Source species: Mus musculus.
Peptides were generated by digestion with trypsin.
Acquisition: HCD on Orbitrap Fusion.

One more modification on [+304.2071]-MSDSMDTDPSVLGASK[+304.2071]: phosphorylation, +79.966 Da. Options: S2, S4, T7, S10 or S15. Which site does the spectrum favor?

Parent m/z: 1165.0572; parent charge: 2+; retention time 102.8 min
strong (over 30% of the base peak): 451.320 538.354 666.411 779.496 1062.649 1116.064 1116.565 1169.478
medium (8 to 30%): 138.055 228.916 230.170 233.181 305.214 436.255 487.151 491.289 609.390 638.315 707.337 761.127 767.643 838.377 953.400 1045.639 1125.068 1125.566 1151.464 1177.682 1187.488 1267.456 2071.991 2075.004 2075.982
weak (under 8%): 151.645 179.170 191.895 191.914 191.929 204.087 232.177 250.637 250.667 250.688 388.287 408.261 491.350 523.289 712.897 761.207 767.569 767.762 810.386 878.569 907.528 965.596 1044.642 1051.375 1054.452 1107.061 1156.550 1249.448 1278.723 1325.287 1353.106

The site is S4, that is, [+304.2071]-MSDS[+79.9663]MDTDPSVLGASK[+304.2071]. b2 at 523.289 and b3 at 638.315 can be explained by S4 but not by S2. A modification at S4 accounts for b6 at 1051.375 and y10 at 1278.723, whereas one at T7 does not. Supporting ion data: y8 at 1062.649, y9 at 1177.682 and b8 at 1267.456. Fit: S4, not S10.

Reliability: near certain
Fragment matches: 451.320 (y1), 538.354 (y2), 609.390 (y3), 666.411 (y4), 779.496 (y5), 878.569 (y6), 965.596 (y7), 1062.649 (y8), 1177.682 (y9), 1278.723 (y10), 436.255 (b1), 523.289 (b2), 638.315 (b3), 1051.375 (b6), 1267.456 (b8), 1044.642 (y8-H2O), 707.337 (b4-H3PO4), 838.377 (b5-H3PO4), 953.400 (b6-H3PO4), 1054.452 (b7-H3PO4), 1169.478 (b8-H3PO4), 1249.448 (b8-H2O), 408.261 (a1), 1116.064 (prec-H3PO4++), 305.214 (intact tag), 1045.639 (y8-H2O iso1), 1116.565 (prec-H3PO4++ iso1)